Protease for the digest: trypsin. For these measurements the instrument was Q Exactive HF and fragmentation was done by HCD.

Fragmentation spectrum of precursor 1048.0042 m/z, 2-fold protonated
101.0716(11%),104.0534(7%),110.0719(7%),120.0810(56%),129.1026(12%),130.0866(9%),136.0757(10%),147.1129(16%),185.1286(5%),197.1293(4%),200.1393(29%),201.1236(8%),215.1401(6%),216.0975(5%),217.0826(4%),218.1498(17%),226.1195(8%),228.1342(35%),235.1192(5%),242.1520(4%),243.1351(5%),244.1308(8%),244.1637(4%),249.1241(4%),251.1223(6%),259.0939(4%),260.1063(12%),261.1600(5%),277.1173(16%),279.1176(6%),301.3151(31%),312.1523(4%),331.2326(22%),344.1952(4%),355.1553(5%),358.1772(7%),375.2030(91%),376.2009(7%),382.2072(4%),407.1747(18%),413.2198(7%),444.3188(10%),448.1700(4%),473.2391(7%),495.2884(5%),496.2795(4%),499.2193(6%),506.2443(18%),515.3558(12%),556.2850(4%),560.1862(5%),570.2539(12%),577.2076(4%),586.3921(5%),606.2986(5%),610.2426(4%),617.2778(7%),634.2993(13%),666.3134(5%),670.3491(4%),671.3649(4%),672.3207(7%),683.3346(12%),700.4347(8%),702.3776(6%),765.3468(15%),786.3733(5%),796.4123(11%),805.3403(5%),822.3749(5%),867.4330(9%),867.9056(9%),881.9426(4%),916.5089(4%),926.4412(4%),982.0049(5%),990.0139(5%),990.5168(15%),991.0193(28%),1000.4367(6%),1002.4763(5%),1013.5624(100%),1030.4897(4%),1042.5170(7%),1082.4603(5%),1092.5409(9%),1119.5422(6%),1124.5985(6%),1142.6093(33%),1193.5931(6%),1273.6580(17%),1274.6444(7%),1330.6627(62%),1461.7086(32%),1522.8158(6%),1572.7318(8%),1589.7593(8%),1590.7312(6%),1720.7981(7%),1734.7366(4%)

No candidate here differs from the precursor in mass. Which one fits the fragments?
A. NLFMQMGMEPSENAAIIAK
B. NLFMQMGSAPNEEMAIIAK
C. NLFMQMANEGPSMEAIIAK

A.

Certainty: 99%
Assigned peaks:
147.1129  y1
218.1498  y2
331.2326  y3
444.3188  y4
515.3558  y5
586.3921  y6
700.4347  y7
916.5089  y9
1013.5624  y10
1142.6093  y11
1273.6580  y12
1330.6627  y13
1461.7086  y14
1589.7593  y15
1720.7981  y16
228.1342  b2
375.2030  b3
506.2443  b4
634.2993  b5
765.3468  b6
1082.4603  b9
129.1026  y1-H2O
130.0866  y1-NH3
201.1236  y2-NH3
1124.5985  y11-H2O
1572.7318  y15-NH3
786.3733  y15-H2O++
358.1772  b3-NH3
617.2778  b5-NH3
805.3403  b7-NH3
200.1393  a2
185.1286  internal AI
217.0826  internal SE
251.1223  internal FM-CO
260.1063  internal MQ
261.1600  internal LF
279.1176  internal FM
407.1747  internal FMQ
448.1700  internal MQMG
570.2539  internal PSENAA
101.0716  immonium Q
104.0534  immonium M
120.0810  immonium F